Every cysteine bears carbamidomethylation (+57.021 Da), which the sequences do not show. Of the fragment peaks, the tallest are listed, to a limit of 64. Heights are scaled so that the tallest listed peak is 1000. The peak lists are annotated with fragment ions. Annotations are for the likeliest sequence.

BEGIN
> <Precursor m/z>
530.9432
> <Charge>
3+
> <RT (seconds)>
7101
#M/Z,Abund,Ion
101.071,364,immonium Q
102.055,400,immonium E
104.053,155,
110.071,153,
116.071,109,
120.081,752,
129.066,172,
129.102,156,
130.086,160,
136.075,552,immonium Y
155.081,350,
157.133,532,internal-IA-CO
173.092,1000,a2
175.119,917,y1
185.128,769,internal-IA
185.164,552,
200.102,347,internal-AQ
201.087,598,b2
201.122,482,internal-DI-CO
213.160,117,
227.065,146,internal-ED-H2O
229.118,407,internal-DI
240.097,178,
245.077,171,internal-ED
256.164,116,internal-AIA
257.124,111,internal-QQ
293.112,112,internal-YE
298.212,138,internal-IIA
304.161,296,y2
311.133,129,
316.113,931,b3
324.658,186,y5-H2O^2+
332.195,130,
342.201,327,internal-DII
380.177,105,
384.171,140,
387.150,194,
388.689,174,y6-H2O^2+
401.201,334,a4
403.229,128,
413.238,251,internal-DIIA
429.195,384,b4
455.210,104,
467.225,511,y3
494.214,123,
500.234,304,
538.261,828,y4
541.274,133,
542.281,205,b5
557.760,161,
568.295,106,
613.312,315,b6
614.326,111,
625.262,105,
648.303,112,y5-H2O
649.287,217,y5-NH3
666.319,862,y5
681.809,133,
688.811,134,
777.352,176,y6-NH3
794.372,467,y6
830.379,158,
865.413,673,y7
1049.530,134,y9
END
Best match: AEDIIAIAQQAYER
Confidence in the match: very strong, 99%
Close rivals: none
Elemental formula: C69H111N19O24
Calculated mass: 1589.8049 Da
Mass error: +1.8 ppm
Matched intensity: 73%
Neutral mass: 1589.808 Da

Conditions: Proteolytic enzyme: trypsin. MS2 spectra: HCD, acquired on Q Exactive.